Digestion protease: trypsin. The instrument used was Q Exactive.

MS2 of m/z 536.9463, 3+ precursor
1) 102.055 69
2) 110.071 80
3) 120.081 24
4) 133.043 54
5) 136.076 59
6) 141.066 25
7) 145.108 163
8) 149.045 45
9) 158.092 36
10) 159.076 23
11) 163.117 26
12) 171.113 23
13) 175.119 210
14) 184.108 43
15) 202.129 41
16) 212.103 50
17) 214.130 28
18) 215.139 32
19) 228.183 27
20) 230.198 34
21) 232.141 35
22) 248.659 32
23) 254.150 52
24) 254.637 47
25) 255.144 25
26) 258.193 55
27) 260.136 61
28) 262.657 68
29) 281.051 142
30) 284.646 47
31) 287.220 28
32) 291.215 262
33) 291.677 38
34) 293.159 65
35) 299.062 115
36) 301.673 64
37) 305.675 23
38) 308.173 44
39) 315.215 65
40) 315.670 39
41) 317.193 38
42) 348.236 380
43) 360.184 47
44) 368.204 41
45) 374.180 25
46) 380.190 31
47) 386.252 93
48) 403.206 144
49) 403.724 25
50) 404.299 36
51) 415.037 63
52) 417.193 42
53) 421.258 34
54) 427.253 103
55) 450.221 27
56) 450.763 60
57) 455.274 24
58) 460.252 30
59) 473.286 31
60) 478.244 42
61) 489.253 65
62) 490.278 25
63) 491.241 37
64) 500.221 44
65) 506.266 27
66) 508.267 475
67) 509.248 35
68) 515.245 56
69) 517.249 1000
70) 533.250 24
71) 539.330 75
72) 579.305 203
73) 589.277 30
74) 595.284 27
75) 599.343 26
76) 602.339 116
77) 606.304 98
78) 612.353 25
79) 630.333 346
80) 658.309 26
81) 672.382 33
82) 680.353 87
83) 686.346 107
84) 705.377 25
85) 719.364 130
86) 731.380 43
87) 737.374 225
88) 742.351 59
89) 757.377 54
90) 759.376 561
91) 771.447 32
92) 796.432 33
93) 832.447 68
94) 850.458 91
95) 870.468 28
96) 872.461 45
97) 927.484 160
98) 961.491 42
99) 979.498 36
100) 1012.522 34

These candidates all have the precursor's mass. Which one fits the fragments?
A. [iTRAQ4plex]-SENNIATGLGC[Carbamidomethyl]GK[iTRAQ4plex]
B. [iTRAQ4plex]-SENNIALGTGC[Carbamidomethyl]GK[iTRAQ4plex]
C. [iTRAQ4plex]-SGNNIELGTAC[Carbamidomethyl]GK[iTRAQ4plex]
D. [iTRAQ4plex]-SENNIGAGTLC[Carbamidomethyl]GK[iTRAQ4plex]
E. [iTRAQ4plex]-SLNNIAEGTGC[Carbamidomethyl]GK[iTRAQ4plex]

The answer is C. Matched b and y ions by option: 7 for A, 6 for B, 15 for C, 8 for D and 5 for E.

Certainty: 99%
Peak identities: 291.215: y1+, 348.236: y2+, 508.267: y3+, 254.637: y3++, 579.305: y4+, 680.353: y5+, 737.374: y6+, 850.458: y7+, 979.498: y8+, 232.141: b1+, 403.206: b3+, 517.249: b4+, 630.333: b5+, 759.376: b6+, 872.461: b7+, 491.241: y3-NH3+, 719.364: y6-H2O+, 360.184: y6-H2O++, 832.447: y7-H2O+, 961.491: y8-H2O+, 500.221: b4-NH3+, 742.351: b6-NH3+, 1012.522: b9-H2O+, 489.253: a4+, 602.339: a5+, 731.380: a6+, 141.066: internal GT-H2O, 159.076: internal GT, 171.113: internal LG, 102.055: immonium E, 133.043: immonium C(cam), 145.108: intact tag